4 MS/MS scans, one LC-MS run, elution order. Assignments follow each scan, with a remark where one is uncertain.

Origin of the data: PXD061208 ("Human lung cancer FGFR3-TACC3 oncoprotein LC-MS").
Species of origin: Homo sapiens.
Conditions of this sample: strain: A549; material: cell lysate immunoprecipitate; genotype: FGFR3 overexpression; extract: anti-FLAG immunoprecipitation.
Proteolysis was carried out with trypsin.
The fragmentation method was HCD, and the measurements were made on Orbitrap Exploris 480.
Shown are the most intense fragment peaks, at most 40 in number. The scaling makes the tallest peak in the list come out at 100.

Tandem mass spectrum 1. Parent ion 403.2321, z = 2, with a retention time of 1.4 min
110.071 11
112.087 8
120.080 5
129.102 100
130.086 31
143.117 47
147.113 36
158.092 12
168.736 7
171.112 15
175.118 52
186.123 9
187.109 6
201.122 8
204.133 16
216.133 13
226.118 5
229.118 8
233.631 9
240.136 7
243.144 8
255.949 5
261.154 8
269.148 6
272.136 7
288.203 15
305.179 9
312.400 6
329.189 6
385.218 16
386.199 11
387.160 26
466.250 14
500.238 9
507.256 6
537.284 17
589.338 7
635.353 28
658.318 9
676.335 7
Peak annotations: -
Suggested sequence: none found

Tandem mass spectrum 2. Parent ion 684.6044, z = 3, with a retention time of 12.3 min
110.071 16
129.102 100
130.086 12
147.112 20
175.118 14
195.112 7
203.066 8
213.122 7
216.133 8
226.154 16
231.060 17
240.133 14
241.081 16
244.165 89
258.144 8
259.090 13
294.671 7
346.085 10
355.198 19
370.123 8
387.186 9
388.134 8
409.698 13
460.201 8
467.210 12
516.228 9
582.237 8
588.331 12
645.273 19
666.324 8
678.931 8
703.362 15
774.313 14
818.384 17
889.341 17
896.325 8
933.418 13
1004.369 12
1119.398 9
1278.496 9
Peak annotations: -
Suggested sequence: no peptide assigned

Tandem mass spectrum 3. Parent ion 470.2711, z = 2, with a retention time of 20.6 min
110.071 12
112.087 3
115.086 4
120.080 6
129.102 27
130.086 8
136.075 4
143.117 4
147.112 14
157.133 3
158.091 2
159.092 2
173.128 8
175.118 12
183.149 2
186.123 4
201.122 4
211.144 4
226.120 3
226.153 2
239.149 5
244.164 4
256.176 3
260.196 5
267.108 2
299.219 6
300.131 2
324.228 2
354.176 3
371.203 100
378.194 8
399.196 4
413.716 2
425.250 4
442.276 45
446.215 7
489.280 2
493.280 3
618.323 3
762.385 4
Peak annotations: -
Suggested sequence: no confident match

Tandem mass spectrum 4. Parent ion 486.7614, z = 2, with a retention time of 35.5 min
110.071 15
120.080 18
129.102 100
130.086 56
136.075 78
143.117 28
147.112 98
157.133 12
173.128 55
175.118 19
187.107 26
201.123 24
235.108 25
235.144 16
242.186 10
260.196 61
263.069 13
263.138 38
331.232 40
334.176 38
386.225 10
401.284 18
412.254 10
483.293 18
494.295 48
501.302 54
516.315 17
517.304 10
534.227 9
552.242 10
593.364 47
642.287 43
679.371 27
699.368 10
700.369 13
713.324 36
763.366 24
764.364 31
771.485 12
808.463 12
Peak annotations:
| m/z | ion |
|---|---|
| 129.10 | y1-18 |
| 130.09 | y1-17 |
| 136.08 | imm(Y) |
| 147.11 | y1 |
| 157.13 | a2 |
| 242.19 | y2-18 |
| 260.20 | y2 |
| 331.23 | y3 |
| 494.30 | y4 |
| 642.29 | b5 |
| 713.32 | b6 |
Suggested sequence: ALMYYALK (0.55)